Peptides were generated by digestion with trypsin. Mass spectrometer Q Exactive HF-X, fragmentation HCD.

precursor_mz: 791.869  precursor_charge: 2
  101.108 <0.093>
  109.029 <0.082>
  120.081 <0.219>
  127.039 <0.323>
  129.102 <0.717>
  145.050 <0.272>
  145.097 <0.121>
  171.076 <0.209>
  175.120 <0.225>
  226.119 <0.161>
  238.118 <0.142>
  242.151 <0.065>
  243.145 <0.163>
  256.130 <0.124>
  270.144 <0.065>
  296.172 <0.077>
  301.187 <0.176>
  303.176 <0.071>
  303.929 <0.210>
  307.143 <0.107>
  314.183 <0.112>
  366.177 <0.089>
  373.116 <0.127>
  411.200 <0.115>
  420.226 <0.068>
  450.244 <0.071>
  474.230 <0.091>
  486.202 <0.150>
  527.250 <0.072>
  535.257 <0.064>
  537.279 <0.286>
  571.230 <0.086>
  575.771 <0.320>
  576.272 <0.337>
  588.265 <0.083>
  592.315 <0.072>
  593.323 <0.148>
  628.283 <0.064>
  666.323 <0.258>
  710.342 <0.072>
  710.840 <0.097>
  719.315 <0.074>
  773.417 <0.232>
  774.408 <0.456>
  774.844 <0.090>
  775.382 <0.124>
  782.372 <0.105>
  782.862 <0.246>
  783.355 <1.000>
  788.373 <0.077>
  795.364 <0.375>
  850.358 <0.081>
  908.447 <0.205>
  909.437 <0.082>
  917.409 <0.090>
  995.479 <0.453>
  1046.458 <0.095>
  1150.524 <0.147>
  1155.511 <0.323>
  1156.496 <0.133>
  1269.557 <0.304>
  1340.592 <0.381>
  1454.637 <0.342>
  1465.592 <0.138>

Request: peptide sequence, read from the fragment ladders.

The precursor's neutral mass is 1581.723 Da, given m/z 791.869 and charge 2+.

The y series goes from the C-terminus, and its starting value is water plus a proton (19.018):
y1 175.120: +156.102 = R
y2 303.176: +128.056 = Q
y3 450.244: +147.068 = F
y4 537.279: +87.035 = S
y5 666.323: +129.044 = E
y6 795.364: +129.041 = E
y7 908.447: +113.083 = L/I
y8 995.479: +87.032 = S
y9 1155.511: +160.032 = C(+57.02)
y10 1269.557: +114.046 = N
y11 1340.592: +71.035 = A
y12 1454.637: +114.045 = N
MH+ - last y ion: 128.09 = K

From the N-terminus, the b series, with one proton (1.007) as its origin:
b2 243.145: +242.138 = a gap, perhaps E + L/I, or K + N
b3 314.183: +71.038 = A
b(n) 788.373: +474.190 = residues left unassigned
b(n) 917.409: +129.036 = E
b(n) 1046.458: +129.049 = E

So the match is KNANC(cam)SIEESFQR, and its mass works out to 1581.721 Da. These steps cannot tell L from I.

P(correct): 99%
Fragment assignments: 101.11: a1; 120.08: Imm-F; 175.12: y1; 226.12: b2-NH3; 243.15: b2; 296.17: b3-H2O; 303.18: y2; 314.18: b3; 411.20: b4-NH3; 450.24: y3; 537.28: y4; 571.23: b5-NH3; 666.32: y5; 719.32: y12-NH3++; 782.86: precursor-H2O++; 783.36: precursor-NH3++; 788.37: b7; 795.36: y6; 908.45: y7; 917.41: b8; 995.48: y8; 1046.46: b9; 1155.51: y9; 1269.56: y10; 1340.59: y11; 1454.64: y12